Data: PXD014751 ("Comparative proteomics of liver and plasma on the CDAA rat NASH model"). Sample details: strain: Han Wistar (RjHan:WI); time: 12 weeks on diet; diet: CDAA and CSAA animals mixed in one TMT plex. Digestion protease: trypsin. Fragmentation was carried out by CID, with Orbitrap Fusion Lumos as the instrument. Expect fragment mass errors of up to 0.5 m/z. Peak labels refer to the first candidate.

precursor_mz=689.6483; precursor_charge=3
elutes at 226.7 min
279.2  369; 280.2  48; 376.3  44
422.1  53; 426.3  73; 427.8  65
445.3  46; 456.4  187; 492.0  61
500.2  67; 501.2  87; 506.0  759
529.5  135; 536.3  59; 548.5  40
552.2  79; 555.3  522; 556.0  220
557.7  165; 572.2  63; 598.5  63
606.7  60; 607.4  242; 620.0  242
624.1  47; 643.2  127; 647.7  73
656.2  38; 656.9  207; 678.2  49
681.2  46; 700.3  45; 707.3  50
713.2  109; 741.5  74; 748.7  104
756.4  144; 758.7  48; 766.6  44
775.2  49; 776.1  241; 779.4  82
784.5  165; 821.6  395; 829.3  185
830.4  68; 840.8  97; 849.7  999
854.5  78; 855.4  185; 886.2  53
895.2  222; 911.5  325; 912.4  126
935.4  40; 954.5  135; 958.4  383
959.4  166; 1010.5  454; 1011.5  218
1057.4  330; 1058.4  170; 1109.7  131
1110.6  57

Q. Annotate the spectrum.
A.
279.2	y2 +PY
426.3	y3 +F
700.3	y5 +NC[Carbamidomethyl]
829.3	y6 +E
958.4	y7 +E
1057.4	y8 +V
707.3	b4
854.5	b5 +F
911.5	b6 +G
456.4	b6 2+
1010.5	b7 +V
506.0	b7 2+
1109.7	b8 +V
555.3	b8 2+
620.0	b9 2+ +E
741.5	b11 2+ +EN
821.6	b12 2+ +C[Carbamidomethyl]
895.2	b13 2+ +F
830.4	y6 isotope
912.4	b6 isotope
959.4	y7 isotope
1011.5	b7 isotope
1058.4	y8 isotope
1110.6	b8 isotope

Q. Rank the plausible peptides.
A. [TMT6plex]-YAQDFGVVEENC[Carbamidomethyl]FPY
Match confidence: 0.99

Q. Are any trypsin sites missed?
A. No missed cleavages.

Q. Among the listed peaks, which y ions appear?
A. y2, y3, y5, y6, y7 and y8.

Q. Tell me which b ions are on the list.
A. b4, b5, b6, b7, b8, b9, b11, b12 and b13.